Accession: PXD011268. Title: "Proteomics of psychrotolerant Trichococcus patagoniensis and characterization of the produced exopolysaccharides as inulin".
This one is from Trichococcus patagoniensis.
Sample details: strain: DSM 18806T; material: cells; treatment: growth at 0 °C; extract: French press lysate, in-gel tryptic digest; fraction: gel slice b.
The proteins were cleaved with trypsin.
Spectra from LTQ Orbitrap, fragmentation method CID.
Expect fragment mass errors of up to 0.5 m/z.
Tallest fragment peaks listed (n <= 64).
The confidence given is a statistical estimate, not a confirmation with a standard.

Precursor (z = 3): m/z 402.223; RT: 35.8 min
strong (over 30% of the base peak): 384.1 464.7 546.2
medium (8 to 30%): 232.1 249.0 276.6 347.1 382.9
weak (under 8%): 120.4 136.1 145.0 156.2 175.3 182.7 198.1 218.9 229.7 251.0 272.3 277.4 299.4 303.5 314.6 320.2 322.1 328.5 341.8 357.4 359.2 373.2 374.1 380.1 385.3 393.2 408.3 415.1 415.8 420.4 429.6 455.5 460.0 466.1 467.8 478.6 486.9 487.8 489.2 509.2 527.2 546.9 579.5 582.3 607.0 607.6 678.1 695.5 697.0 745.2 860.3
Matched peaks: y2 at 232.1; y3 at 347.1; y4 at 460.0; y6 at 678.1; y7^2+ at 408.3; y8^2+ at 464.7; y9^2+ at 546.2; b4 at 527.2; b6 at 745.2; a2 at 249.0; imm. Y at 136.1
Best match: LYLHAFLDGR (70%); or IYLHAFLDGR (25%)
Precursor neutral mass: 1203.647 Da